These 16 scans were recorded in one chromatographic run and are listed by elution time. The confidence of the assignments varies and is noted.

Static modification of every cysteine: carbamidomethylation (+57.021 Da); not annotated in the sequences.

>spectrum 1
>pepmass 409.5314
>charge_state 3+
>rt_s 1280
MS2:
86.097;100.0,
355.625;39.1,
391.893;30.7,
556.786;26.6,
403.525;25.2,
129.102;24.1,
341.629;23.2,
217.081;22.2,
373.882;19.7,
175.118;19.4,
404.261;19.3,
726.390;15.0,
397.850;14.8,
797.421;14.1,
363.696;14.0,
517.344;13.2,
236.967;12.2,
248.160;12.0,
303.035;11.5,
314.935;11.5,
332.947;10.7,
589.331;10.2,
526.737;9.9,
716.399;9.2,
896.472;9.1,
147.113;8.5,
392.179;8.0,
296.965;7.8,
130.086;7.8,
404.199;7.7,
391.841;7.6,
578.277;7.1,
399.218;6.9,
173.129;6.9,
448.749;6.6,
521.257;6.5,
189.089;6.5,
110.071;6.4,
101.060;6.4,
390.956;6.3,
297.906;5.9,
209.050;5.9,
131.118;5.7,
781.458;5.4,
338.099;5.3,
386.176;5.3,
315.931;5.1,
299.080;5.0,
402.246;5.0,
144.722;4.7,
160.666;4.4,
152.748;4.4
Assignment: ANGSVGGEITKR, carrying a calcium ion in place of two protons (+37.947 Da) at an undetermined site
Estimated probability: 40%
Lower-ranked matches: something unlisted, 60%
Observed mass: 1225.572 Da
Fragment annotation: 175.118: y1, 404.261: y3, 517.344: y4, 521.257: y10^2+, 578.277: y11^2+, 526.737: b11^2+, 403.525: precursor-H2O^3+, 338.099: int. GE(ca)I, 86.097: L/I immonium

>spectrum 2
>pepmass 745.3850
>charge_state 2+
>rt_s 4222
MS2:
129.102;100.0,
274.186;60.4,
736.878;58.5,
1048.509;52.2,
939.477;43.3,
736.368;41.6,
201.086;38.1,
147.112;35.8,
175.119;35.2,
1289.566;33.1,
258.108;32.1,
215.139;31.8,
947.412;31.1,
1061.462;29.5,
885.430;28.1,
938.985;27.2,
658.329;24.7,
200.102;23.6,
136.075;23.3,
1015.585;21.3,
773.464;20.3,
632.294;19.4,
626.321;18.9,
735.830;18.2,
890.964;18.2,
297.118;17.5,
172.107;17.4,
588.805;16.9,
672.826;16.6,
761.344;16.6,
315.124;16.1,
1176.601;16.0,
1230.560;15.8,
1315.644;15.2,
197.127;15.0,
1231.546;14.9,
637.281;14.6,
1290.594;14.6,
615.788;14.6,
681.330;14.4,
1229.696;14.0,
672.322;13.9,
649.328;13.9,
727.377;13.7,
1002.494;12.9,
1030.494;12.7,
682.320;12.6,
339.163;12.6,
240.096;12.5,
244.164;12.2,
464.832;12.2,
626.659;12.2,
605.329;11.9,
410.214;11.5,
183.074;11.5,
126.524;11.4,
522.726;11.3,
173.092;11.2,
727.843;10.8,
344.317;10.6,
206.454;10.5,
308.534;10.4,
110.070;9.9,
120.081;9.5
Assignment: EAIKYFVENNIK, carrying a sodium ion in place of a proton (+21.982 Da) at an undetermined site
Estimated probability: 90%
Protein match: Glucose-1-dehydrogenase (BATR1942_20675, A0ABM5M4J9); Observed mass: 1488.755 Da
Fragment annotation: 147.112: y1, 885.430: y7, 1048.509: y8, 1176.601: y9, 588.805: y9^2+, 201.086: b2, 605.329: b5, 1002.494: b8, 1230.560: b10, 615.788: b10^2+, 672.322: b11^2+, 129.102: y1-H2O, 1030.494: y8-H2O, 183.074: b2-H2O, 173.092: a2, 736.368: precursor-H2O^2+, 736.878: precursor-NH3^2+, 120.081: F immonium, 136.075: Y immonium, 672.826: b11^2+ iso1

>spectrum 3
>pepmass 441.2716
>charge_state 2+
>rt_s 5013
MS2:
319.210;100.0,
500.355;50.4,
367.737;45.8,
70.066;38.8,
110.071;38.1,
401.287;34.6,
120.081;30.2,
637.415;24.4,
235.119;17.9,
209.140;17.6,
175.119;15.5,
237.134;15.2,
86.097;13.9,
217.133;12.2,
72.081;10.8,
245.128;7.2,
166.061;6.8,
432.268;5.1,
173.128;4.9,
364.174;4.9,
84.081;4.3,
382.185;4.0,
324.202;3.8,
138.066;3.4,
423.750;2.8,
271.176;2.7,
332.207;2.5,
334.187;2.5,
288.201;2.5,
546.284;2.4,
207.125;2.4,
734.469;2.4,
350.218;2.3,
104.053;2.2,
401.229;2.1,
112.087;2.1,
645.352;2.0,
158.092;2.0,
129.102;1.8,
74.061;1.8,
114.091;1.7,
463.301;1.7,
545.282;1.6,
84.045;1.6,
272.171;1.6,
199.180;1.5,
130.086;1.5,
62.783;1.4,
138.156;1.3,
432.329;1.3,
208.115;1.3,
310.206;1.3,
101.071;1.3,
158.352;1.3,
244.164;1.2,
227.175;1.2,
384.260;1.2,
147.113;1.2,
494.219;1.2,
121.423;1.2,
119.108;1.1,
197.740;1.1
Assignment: FPHVLLR
Estimated probability: 99%
Mods: none; Explained intensity: 89%; Protein match: Metalloprotease (BATR1942_06230, A0ABM5LWT2); Observed mass: 880.529 Da; Peptide ends: one end was not made by the enzyme; Residues whose order the peaks leave open: none
Fragment annotation: 175.119: y1, 288.201: y2, 401.287: y3, 500.355: y4, 637.415: y5, 319.210: y5^2+, 734.469: y6, 367.737: y6^2+, 245.128: b2, 382.185: b3, 158.092: y1-NH3, 271.176: y2-NH3, 384.260: y3-NH3, 364.174: b3-H2O, 217.133: a2, 432.268: precursor-H2O^2+, 199.180: int. LL-CO, 207.125: int. PH-CO, 209.140: int. HV-CO, 227.175: int. LL, 235.119: int. PH, 237.134: int. HV, 334.187: int. PHV, 350.218: int. HVL, 463.301: int. HVLL, 70.066: P immonium, 72.081: V immonium, 86.097: L/I immonium, 110.071: H immonium, 112.087: R-NH3 immonium, 120.081: F immonium

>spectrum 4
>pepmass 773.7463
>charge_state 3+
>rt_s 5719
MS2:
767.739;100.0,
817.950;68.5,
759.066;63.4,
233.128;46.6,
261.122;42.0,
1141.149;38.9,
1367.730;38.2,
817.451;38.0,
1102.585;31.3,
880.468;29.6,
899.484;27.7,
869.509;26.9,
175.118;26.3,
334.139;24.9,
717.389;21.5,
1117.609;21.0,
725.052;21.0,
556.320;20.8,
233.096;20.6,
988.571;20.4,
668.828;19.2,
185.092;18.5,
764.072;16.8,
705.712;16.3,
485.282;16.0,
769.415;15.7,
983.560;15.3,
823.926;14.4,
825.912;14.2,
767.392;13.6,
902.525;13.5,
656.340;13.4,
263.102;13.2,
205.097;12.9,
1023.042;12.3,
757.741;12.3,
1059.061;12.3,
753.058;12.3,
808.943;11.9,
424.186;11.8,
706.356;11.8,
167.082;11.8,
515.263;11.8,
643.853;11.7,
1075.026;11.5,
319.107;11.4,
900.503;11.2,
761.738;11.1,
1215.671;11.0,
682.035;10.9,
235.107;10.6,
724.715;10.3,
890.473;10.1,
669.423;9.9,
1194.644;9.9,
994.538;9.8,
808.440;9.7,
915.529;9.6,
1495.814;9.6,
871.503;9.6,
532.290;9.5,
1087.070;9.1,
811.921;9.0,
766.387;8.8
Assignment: FGAGNILLKPASEGTGVIAGGPVR, carrying a potassium ion in place of a proton (+37.956 Da) at an undetermined site
Estimated probability: 40%
Lower-ranked matches: something unlisted, 60%
Observed mass: 2318.217 Da
Fragment annotation: 175.118: y1, 485.282: y5, 556.320: y6, 983.560: y11, 767.392: y16^2+, 823.926: y17^2+, 880.468: y18^2+, 682.035: y21^3+, 705.712: y22^3+, 724.715: y23^3+, 205.097: b2, 668.828: b13^2+, 825.912: b17^2+, 656.340: b7-NH3, 769.415: b8-NH3, 767.739: precursor-H2O^3+, 725.052: y23^3+ iso1

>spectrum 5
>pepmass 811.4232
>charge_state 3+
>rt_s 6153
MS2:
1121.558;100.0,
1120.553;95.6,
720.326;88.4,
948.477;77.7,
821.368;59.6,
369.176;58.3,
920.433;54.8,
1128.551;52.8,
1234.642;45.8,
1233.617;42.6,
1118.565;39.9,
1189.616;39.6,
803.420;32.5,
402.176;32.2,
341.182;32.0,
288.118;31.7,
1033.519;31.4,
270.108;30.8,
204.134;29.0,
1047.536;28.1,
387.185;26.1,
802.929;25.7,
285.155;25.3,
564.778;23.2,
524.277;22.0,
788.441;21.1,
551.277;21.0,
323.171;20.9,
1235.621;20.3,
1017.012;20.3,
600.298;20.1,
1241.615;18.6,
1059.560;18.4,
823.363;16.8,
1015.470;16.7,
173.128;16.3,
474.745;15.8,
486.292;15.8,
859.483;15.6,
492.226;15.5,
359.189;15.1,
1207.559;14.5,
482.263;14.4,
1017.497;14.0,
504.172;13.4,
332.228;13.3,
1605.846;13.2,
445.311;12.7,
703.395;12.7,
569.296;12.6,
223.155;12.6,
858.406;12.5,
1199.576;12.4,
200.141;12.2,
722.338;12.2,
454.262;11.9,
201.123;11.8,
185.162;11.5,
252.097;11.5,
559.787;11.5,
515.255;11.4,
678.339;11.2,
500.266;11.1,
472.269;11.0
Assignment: LGNLDSEKAEAIAAVCDEVLKGK at M+2
Estimated probability: 99%
Mods: only the fixed ones; Explained intensity: 35%; Protein match: Fumarate hydratase class II (fumC, A0ABM5M0W0); Observed mass: 2431.248 Da (M+2 peak); Residues whose order the peaks leave open: L1-N3, D5-S6, E7-A11, D17-V19, G22-K23
Fragment annotation: 204.134: y2, 332.228: y3, 445.311: y4, 788.441: y7, 948.477: y8, 474.745: y8^2+, 1047.536: y9, 524.277: y9^2+, 559.787: y10^2+, 1189.616: y11, 1017.012: y19^2+, 285.155: b3, 600.298: b6, 1128.551: b11, 564.778: b11^2+, 1241.615: b12, 551.277: y10-NH3^2+, 1121.558: y21-H2O^2+, 402.176: int. AAVC, 504.172: int. VCDE

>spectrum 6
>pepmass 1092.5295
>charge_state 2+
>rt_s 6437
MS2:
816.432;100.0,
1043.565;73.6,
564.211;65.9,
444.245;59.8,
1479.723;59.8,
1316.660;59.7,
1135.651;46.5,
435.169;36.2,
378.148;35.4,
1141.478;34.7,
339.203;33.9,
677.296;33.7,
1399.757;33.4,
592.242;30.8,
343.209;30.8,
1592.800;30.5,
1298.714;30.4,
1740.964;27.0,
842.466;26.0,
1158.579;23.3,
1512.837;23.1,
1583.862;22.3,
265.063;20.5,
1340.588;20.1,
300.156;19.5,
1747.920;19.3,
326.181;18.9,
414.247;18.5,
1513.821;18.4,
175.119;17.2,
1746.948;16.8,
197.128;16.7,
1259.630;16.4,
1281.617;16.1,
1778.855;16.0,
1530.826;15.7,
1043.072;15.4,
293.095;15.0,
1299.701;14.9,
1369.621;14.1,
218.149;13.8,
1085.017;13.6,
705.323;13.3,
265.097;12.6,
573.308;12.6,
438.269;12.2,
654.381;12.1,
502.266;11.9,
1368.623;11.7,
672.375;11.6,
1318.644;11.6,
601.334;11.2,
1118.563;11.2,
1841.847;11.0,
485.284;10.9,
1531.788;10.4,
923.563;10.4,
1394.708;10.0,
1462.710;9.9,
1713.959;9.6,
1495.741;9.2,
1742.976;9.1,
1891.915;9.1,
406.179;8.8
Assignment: none found
Observed mass: 2183.044 Da

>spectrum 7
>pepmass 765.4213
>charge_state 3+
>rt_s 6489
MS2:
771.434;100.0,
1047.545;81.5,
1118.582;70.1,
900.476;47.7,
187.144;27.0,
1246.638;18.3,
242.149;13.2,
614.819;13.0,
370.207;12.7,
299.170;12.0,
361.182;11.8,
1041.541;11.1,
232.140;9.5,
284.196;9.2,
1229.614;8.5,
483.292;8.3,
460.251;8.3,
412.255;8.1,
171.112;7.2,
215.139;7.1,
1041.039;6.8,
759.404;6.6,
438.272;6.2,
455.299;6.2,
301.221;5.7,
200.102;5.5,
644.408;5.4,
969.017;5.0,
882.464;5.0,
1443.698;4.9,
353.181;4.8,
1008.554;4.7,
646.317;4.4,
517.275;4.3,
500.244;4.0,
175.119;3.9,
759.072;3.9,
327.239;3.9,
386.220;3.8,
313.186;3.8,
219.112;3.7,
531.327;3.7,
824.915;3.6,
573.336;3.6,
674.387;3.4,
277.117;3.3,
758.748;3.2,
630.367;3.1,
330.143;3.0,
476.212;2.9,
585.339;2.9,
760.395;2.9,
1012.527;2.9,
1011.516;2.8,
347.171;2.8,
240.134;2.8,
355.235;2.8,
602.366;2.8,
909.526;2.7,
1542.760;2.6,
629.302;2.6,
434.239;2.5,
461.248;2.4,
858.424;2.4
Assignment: RPEEWLSLLEEHQISVVAR at M+3
Estimated probability: 50%
Lower-ranked matches: LGEGVKELGGLAVVGTERHESR at M+1, 5%; something unlisted, 45%
Observed mass: 2293.242 Da (M+3 peak)
Fragment annotation (best match): 175.119: y1, 531.327: y5, 644.408: y6, 909.526: y8, 1011.516: b8, 1012.527: b8 iso1

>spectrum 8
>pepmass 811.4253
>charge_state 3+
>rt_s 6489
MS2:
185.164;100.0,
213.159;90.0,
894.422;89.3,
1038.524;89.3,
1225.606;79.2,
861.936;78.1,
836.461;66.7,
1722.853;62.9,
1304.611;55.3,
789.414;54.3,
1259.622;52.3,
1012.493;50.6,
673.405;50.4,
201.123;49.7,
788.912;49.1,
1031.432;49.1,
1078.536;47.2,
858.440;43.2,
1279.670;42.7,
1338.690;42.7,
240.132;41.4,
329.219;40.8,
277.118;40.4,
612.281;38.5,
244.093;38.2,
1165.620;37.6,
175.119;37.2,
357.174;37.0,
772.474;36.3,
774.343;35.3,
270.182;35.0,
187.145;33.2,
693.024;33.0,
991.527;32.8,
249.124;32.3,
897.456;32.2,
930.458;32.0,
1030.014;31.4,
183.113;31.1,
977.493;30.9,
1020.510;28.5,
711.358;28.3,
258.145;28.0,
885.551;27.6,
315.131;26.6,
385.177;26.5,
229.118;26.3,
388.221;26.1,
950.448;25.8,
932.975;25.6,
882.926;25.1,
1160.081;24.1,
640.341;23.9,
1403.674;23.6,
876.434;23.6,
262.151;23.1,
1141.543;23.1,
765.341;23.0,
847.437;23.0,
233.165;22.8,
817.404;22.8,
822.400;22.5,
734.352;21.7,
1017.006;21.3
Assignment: ISGVPIVDNNEDQKLVGIITNR plus a potassium ion in place of a proton (+37.956 Da), site not determined
Estimated probability: 40%
Lower-ranked matches: something unlisted, 60%
Observed mass: 2431.254 Da
Fragment annotation: 175.119: y1, 673.405: y6, 772.474: y7, 885.551: y8, 1038.524: y18^2+, 1160.081: y21^2+, 201.123: b2, 258.145: b3, 774.343: b14^2+, 817.404: y14-H2O^2+, 1030.014: y18-NH3^2+, 183.113: b2-H2O, 240.132: b3-H2O, 991.527: b10-H2O, 765.341: b14-H2O^2+, 822.400: b15-NH3^2+, 270.182: int. LVG

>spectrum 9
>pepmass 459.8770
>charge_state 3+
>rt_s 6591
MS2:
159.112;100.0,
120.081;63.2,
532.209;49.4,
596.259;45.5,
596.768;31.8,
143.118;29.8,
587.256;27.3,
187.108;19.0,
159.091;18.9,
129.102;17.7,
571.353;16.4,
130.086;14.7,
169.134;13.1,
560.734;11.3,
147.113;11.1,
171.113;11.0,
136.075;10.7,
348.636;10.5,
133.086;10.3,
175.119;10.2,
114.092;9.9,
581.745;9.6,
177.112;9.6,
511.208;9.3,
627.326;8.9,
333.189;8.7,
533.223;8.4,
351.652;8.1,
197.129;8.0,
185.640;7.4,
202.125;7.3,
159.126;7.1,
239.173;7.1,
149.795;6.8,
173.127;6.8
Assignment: SVAVWDFGPSFK plus a calcium ion in place of two protons (+37.947 Da), site not determined
Estimated probability: 40%
Lower-ranked matches: something unlisted, 60%
Observed mass: 1376.609 Da
Fragment annotation: 147.113: y1, 511.208: y8^2+, 596.259: y10^2+, 187.108: b2, 129.102: y1-H2O, 130.086: y1-NH3, 587.256: y10-H2O^2+, 159.112: a2, 143.118: int. VA-CO, 171.113: int. VA, 120.081: F immonium, 159.091: W immonium

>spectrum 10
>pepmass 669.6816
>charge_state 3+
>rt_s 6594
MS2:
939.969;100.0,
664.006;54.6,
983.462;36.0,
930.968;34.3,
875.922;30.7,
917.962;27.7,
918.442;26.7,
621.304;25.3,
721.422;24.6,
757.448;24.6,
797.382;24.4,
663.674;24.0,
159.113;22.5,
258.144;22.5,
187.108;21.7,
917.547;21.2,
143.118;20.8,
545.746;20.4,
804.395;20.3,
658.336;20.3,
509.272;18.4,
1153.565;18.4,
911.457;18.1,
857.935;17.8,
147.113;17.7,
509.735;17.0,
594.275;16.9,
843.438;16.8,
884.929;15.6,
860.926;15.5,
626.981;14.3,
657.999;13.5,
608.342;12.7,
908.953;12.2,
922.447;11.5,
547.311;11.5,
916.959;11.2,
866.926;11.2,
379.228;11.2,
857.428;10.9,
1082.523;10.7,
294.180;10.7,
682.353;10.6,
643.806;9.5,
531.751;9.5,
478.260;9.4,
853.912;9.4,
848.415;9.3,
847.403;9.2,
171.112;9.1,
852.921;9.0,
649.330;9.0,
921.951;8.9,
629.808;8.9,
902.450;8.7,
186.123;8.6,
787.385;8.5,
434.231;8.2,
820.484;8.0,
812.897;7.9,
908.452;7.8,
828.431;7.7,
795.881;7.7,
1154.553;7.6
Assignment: KGTLNVEFYPVLVGSAFK + a calcium ion in place of two protons (+37.947 Da) (site open)
Estimated probability: 90%
Protein match: Elongation factor G (fusA, A0ABN3ZF15); Observed mass: 2006.023 Da
Fragment annotation: 147.113: y1, 294.180: y2, 509.272: y5, 608.342: y6, 721.422: y7, 820.484: y8, 917.547: y9, 804.395: y14^2+, 860.926: y15^2+, 911.457: y16^2+, 939.969: y17^2+, 626.981: y17^3+, 186.123: b2, 545.746: b9^2+, 594.275: b10^2+, 643.806: b11^2+, 857.428: b16^2+, 930.968: b17^2+, 795.881: y14-NH3^2+, 902.450: y16-H2O^2+, 812.897: b15-H2O^2+, 848.415: b16-H2O^2+, 921.951: b17-H2O^2+, 922.447: b17-NH3^2+, 663.674: precursor-H2O^3+, 664.006: precursor-NH3^3+, 857.935: b16^2+ iso1

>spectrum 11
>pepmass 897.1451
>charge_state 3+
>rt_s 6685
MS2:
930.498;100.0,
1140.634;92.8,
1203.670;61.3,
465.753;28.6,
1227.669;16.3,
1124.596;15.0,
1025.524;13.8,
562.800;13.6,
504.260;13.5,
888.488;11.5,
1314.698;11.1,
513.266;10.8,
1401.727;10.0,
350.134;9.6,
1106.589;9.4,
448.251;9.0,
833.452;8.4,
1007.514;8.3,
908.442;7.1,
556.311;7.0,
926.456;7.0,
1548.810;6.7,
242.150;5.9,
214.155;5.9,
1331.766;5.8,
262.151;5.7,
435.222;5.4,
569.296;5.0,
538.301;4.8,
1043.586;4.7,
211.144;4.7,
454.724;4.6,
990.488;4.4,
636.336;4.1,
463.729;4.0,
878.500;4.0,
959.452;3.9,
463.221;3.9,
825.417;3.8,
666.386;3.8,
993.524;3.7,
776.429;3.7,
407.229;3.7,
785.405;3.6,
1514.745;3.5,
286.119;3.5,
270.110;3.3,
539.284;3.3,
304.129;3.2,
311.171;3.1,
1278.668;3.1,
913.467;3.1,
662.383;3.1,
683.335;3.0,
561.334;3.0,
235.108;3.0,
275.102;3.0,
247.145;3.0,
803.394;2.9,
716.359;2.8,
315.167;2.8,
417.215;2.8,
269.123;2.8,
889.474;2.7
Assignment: no confident match
Observed mass: 2688.413 Da

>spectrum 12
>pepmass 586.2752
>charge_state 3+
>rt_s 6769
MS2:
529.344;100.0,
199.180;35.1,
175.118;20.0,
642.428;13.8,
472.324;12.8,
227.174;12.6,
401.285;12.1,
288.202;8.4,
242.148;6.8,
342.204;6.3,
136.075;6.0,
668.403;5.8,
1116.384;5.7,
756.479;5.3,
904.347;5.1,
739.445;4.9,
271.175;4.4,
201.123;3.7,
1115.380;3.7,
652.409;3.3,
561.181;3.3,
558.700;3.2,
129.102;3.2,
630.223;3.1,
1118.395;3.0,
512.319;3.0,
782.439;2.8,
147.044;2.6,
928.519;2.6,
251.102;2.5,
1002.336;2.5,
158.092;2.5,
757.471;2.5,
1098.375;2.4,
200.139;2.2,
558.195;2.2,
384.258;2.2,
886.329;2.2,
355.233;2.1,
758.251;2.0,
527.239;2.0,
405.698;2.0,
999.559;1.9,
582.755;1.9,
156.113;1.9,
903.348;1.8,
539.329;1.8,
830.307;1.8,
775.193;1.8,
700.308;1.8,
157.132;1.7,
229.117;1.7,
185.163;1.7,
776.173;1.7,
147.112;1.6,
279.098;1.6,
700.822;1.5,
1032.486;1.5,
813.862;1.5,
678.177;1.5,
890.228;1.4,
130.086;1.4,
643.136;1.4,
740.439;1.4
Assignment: LLDYAEAGDNIGALLR plus an iron(III) ion in place of three protons (+52.911 Da), site not determined
Estimated probability: 90%
Protein match: Elongation factor Tu (tuf, A0ABN3ZL50); Observed mass: 1755.804 Da
Fragment annotation: 175.118: y1, 288.202: y2, 401.285: y3, 472.324: y4, 529.344: y5, 642.428: y6, 756.479: y7, 928.519: y9, 999.559: y10, 227.174: b2, 342.204: b3, 758.251: b6, 1115.380: b10, 158.092: y1-NH3, 271.175: y2-NH3, 384.258: y3-NH3, 512.319: y5-NH3, 739.445: y7-NH3, 813.862: y15-NH3^2+, 199.180: a2, 201.123: int. LD-CO, 229.117: int. LD, 242.148: int. IGA, 251.102: int. DY-CO, 279.098: int. DY, 355.233: int. IGAL, 136.075: Y immonium

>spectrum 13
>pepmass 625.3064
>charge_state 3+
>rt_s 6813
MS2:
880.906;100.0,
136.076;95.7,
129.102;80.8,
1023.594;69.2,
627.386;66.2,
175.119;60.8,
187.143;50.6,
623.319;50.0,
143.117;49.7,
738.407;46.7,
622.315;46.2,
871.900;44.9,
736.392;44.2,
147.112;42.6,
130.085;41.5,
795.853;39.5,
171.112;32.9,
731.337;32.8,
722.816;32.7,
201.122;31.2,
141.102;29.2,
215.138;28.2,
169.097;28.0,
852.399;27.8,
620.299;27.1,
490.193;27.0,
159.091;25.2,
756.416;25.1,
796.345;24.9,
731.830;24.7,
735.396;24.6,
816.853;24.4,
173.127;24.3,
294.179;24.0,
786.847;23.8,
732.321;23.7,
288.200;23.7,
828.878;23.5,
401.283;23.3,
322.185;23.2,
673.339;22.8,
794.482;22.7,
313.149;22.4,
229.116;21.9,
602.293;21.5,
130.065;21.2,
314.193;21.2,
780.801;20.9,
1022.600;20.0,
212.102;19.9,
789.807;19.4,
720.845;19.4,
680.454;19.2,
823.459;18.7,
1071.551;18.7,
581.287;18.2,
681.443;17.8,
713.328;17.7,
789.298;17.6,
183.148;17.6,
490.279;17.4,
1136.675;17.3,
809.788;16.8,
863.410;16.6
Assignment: LGIEGLVVIGGDGSYMGAK plus a calcium ion in place of two protons (+37.947 Da), site not determined
Estimated probability: 40%
Lower-ranked matches: something unlisted, 60%
Observed mass: 1872.897 Da
Fragment annotation: 147.112: y1, 713.328: y7, 731.337: y15^2+, 795.853: y16^2+, 852.399: y17^2+, 880.906: y18^2+, 171.112: b2, 129.102: y1-H2O, 130.085: y1-NH3, 201.122: y2-NH3, 786.847: y16-H2O^2+, 871.900: y18-H2O^2+, 143.117: a2, 136.076: Y immonium

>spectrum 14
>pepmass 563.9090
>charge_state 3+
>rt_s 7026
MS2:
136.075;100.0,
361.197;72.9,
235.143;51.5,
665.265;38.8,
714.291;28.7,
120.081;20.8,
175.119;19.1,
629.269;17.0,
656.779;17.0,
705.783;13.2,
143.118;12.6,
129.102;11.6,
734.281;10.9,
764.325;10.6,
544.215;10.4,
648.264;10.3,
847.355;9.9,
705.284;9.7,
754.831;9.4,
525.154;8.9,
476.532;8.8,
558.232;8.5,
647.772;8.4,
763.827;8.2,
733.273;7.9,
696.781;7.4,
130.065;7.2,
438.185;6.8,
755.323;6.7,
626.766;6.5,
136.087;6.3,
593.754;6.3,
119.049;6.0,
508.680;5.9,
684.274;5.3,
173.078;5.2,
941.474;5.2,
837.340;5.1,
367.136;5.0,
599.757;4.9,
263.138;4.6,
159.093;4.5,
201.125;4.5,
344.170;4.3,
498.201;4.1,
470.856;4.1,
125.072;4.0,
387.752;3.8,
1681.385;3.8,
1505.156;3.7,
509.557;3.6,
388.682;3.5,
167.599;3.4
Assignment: YVDNWWNVVDWR plus a calcium ion in place of two protons (+37.947 Da), site not determined
Estimated probability: 90%
Protein match: superoxide dismutase (BATR1942_08335, A0ABM5LXD3); Observed mass: 1688.705 Da
Fragment annotation: 175.119: y1, 361.197: y2, 599.757: y8^2+, 656.779: y9^2+, 438.185: y9^3+, 714.291: y10^2+, 476.532: y10^3+, 763.827: y11^2+, 263.138: b2, 344.170: y2-NH3, 498.201: y7-NH3^2+, 647.772: y9-H2O^2+, 648.264: y9-NH3^2+, 705.284: y10-H2O^2+, 705.783: y10-NH3^2+, 235.143: a2, 558.232: precursor-NH3^3+, 136.075: Y immonium, 159.093: W immonium, 764.325: y11^2+ iso1

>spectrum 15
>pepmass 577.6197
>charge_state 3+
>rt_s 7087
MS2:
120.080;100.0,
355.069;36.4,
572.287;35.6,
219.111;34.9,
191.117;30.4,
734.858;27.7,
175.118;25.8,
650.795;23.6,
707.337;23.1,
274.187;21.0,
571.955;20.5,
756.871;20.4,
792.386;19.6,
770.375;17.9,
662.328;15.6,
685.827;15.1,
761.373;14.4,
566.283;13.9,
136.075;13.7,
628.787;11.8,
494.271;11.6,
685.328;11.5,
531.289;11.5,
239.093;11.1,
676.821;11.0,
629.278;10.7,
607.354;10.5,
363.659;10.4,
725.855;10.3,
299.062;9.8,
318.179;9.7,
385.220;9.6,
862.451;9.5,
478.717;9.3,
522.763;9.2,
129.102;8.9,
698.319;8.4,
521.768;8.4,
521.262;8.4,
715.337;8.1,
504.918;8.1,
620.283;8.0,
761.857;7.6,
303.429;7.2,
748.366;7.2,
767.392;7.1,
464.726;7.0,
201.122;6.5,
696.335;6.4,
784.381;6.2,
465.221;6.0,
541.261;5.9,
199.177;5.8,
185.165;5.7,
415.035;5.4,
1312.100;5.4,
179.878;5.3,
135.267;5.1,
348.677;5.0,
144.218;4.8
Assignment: FAVLGLTESLMQEVR and a calcium ion in place of two protons (+37.947 Da), position not fixed by the fragments
Estimated probability: 90%
Protein match: 3-ketoacyl-(Acyl-carrier-protein) reductase (fabG, A0ABN3ZCV7); Observed mass: 1729.837 Da
Fragment annotation: 175.118: y1, 274.187: y2, 531.289: y4, 662.328: y5, 862.451: y7, 650.795: y11^2+, 707.337: y12^2+, 756.871: y13^2+, 504.918: y13^3+, 792.386: y14^2+, 219.111: b2, 318.179: b3, 385.220: y3-H2O, 748.366: y13-NH3^2+, 191.117: a2, 201.122: int. SL, 120.080: F immonium

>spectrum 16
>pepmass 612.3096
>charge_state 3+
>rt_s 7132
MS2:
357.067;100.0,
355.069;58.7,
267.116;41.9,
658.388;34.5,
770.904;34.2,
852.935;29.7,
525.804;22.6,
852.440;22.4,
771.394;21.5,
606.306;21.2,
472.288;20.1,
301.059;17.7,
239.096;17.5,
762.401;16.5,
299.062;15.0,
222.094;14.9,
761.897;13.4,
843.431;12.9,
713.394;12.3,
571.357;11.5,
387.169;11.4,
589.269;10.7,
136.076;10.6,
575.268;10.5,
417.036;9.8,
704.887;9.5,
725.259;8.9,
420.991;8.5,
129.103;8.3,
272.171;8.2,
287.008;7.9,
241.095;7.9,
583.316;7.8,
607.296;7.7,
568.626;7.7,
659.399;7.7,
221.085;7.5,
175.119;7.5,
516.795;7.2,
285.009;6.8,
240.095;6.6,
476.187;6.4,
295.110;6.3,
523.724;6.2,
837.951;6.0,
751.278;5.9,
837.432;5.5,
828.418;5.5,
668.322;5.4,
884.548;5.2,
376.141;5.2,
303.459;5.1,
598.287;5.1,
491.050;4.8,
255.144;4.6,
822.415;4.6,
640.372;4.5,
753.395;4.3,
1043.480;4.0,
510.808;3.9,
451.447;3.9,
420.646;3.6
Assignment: MYDFLDKLISVSLPR with a potassium ion in place of a proton (+37.956 Da) (unlocalised)
Estimated probability: 90%
Protein match: Large ribosomal subunit protein uL5 (rplE, A0ABM5M3M0); Observed mass: 1833.907 Da
Fragment annotation: 175.119: y1, 272.171: y2, 472.288: y4, 571.357: y5, 658.388: y6, 884.548: y8, 583.316: y10^2+, 713.394: y12^2+, 770.904: y13^2+, 852.440: y14^2+, 568.626: y14^3+, 295.110: b2, 476.187: b7^2+, 589.269: b9^2+, 255.144: y2-NH3, 640.372: y6-H2O, 704.887: y12-NH3^2+, 761.897: y13-H2O^2+, 762.401: y13-NH3^2+, 843.431: y14-H2O^2+, 523.724: b8-H2O^2+, 267.116: a2, 606.306: precursor-H2O^3+, 136.076: Y immonium, 852.935: y14^2+ iso1

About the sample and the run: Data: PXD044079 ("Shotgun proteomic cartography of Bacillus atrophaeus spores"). Sample species: Bacillus atrophaeus ATCC 9372. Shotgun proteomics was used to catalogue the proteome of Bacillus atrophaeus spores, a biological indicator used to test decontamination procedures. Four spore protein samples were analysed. Conditions of this sample: strain: ATCC 9372; material: spores; extract: SDS-PAGE single band, trypsin digest. For digestion, trypsin was used. The instrument was Q Exactive HF.